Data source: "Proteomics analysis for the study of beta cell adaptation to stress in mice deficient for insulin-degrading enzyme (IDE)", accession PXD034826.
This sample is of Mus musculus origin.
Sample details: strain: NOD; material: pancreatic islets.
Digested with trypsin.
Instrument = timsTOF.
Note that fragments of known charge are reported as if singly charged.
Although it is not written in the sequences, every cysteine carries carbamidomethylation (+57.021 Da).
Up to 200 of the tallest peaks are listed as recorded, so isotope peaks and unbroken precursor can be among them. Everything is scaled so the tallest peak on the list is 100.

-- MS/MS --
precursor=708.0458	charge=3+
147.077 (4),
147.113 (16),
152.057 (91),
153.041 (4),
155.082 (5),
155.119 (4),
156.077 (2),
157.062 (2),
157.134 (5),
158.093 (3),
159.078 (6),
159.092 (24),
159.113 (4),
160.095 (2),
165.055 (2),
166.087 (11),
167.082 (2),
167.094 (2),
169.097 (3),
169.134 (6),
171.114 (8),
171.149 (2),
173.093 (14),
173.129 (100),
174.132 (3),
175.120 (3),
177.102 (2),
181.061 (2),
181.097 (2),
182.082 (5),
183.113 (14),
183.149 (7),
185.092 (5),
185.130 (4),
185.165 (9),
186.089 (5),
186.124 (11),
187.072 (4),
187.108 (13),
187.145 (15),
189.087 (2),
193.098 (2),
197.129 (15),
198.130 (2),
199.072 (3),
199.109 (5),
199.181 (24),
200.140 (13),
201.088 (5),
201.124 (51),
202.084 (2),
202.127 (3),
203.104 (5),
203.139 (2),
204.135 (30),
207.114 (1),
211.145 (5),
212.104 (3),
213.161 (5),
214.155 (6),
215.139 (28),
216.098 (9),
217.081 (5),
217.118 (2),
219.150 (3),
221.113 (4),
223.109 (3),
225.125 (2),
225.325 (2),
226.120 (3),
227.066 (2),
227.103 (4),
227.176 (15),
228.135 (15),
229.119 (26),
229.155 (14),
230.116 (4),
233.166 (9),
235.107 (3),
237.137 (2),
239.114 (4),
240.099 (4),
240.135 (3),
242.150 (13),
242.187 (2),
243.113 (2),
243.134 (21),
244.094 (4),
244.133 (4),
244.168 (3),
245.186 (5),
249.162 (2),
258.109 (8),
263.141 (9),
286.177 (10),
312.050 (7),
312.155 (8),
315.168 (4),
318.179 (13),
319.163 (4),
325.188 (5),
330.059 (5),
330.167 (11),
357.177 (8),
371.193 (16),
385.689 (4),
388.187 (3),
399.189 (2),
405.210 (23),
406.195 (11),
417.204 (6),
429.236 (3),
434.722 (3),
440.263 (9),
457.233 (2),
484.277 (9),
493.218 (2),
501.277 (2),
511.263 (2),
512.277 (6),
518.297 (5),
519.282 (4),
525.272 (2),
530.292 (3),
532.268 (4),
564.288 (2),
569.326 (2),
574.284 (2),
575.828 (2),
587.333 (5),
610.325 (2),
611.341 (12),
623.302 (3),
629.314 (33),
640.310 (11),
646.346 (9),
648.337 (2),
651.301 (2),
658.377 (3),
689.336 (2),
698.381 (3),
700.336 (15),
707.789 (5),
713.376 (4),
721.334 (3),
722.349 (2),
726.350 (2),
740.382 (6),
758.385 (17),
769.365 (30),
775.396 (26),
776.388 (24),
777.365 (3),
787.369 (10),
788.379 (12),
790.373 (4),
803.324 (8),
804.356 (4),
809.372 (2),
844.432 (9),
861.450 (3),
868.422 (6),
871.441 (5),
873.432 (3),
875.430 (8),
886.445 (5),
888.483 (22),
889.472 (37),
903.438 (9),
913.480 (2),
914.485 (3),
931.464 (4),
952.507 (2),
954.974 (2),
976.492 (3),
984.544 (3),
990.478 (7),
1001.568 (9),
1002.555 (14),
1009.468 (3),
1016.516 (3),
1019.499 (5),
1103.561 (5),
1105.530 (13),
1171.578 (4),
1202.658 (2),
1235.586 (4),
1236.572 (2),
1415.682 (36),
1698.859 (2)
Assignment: TVTDLVEYSIIIEQLSNGK
Match confidence: secure, 99%
Could also be: none
Modifications: none | Mass error: -2.3 ppm | Protein match: Dolichyl-diphosphooligosaccharide--protein glycosyltransferase 48 kDa subunit (Ddost, O54734) | Observed mass: 2121.116 Da | Specificity: one end was not made by the enzyme | Order taken from the database: T1-V2, T3-D4, V6-E7, Y8-I10
Interpreted peaks:
m/z 173.129: a2
m/z 201.124: b2
m/z 204.135: y2
m/z 775.396: y7
m/z 405.210: y4
m/z 888.483: y8
m/z 758.385: b7
m/z 147.113: y1
m/z 371.193: IEQ internal
m/z 183.113: b2-H2O
m/z 318.179: y3
m/z 187.108: y2-NH3
m/z 611.341: b6-H2O
m/z 330.167: TDL internal
m/z 186.124: y2-H2O
m/z 484.277: IIEQ internal
m/z 903.438: b8-H2O
m/z 646.346: y6
m/z 1001.568: y9
m/z 312.155: TDL-H2O internal
m/z 990.478: b9-H2O
m/z 512.277: b5-H2O
m/z 417.204: b4
m/z 740.382: b7-H2O
m/z 518.297: y5
m/z 1103.561: b10-H2O
m/z 315.168: y6-NH3++
m/z 388.187: y4-NH3
m/z 530.292: b5
m/z 984.544: y9-NH3
m/z 429.236: VTDL internal
m/z 174.132: a2 M+1
m/z 202.127: b2 M+1
m/z 952.507: y17-H2O++
m/z 399.189: b4-H2O
m/z 457.233: DLVE internal